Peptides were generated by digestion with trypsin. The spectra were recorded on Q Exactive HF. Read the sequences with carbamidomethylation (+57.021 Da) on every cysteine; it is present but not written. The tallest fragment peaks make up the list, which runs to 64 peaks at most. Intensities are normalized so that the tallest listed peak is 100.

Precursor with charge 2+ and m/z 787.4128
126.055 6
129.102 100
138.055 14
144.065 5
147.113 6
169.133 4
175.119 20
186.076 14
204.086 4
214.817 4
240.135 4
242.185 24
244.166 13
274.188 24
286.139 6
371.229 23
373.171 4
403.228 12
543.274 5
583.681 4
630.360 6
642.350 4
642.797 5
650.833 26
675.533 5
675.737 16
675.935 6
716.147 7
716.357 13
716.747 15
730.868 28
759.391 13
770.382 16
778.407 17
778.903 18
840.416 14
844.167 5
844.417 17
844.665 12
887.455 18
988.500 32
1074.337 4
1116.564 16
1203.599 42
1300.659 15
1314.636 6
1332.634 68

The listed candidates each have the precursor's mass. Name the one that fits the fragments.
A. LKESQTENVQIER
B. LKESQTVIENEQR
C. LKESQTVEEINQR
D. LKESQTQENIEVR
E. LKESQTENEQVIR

LKESQTQENIEVR, candidate D.

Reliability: 99%
Assigned peaks: y1 at 175.119, y2 at 274.188, y3 at 403.228, y5 at 630.360, y6 at 759.391, y7 at 887.455, y8 at 988.500, y9 at 1116.564, y10 at 1203.599, y11 at 1332.634, y12++ at 730.868, b2 at 242.185, b3 at 371.229, b11 at 1300.659, b11++ at 650.833, y11-H2O at 1314.636, precursor-H2O++ at 778.407, precursor-NH3++ at 778.903